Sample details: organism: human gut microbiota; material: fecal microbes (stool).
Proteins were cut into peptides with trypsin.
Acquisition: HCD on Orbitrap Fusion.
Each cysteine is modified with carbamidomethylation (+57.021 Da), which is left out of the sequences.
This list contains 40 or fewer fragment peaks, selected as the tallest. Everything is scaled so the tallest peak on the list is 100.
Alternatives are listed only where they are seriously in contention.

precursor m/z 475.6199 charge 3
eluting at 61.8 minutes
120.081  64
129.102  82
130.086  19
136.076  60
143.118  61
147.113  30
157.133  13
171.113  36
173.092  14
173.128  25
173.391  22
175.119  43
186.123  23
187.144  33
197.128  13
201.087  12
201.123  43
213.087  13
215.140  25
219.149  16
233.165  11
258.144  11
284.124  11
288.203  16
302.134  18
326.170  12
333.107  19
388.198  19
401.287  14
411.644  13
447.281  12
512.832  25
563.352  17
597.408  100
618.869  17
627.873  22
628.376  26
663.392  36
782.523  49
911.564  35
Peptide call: unknown